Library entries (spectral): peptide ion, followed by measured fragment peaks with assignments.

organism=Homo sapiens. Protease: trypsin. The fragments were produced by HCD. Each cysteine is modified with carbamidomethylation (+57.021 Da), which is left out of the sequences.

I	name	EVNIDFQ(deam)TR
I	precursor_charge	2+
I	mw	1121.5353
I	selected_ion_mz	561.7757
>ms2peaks
[138.092,3]|[155.118,2]|[156.102,3]|[175.119,7] = y1|[183.113,36]|[200.140,19] = int. NI-CO|[201.124,56] = a2|[211.108,24] = b2-H2O|[214.119,2] = int. VN|[228.134,6] = int. NI|
[229.118,12] = b2|[259.140,2] = y2-NH3|[276.167,25] = y2|[280.129,2]|[297.155,3]|[325.151,50] = b3-H2O|[326.159,6]|[343.161,16] = b3|[393.214,5]|[404.225,2]|
[405.209,9] = y3|[410.240,11]|[430.695,1]|[438.235,3] = b4-H2O|[490.229,3] = int. NIDF|[534.267,1] = y4-H2O|[535.251,2] = y4-NH3|[536.236,3]|[551.294,9]|[552.279,43] = y4|
[649.295,4] = y5-H2O|[650.284,3] = y5-NH3|[666.321,18]|[667.305,100] = y5|[677.291,3]|[779.405,5]|[780.389,26] = y6|[790.376,4]|[877.407,6] = y7-NH3|[893.444,7]|
[894.432,59] = y7|[905.401,4]|[1004.467,3]
Reliability: almost certain, 99%